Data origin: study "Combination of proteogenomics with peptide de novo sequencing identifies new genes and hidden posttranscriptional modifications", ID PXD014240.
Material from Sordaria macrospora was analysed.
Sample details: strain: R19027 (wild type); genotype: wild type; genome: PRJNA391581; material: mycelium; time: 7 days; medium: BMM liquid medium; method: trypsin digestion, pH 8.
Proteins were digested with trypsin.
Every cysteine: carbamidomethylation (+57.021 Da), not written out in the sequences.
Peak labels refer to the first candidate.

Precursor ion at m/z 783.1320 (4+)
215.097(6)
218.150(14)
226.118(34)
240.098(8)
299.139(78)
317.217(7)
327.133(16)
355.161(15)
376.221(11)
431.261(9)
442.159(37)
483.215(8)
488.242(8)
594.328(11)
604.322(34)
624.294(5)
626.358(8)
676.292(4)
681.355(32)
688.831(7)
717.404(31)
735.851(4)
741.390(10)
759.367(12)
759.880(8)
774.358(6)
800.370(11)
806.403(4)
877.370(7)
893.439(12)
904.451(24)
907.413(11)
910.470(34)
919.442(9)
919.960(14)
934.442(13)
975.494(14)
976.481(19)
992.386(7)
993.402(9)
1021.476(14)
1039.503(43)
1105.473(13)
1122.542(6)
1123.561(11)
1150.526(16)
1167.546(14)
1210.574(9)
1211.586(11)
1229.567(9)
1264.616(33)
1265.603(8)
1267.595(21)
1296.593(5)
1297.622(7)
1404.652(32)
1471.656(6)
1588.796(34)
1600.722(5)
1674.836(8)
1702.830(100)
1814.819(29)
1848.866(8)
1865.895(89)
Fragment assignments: {"b17": 1702.830, "b18": 1865.895, "y9": 1039.503, "b6": 604.322, "y8": 910.470, "int PQ": 226.118, "b16": 1588.796, "y11": 1264.616, "y6": 681.355, "b14": 1404.652, "b7": 717.404, "b13": 1267.595, "y10-17": 1150.526, "int PQE": 355.161, "y9-18": 1021.476, "y2": 218.150, "b10-17": 975.494, "y10": 1167.546, "b15^2+": 759.367, "y8-17": 893.439, "b11": 1123.561, "y5": 594.328, "b12 isotope": 1211.586, "y4": 431.261, "b12": 1210.574, "a17": 1674.836, "int PQEQ": 483.215, "b18-17": 1848.866, "b10-17^2+": 488.242, "y3": 317.217, "y11-17^2+": 624.294}
Call: GRGSFVITSSMSGHIANYPQEQTSYNVAK, almost certain
Mods: none
Intensity explained: 63%
Protein: L-xylulose reductase (SMACR_05842, A0A8S8ZL83)
Residues: 154-182
Organism: Sordaria macrospora
Order taken from the database: G1-V6, T8-M11, Q22-T23, A28-K29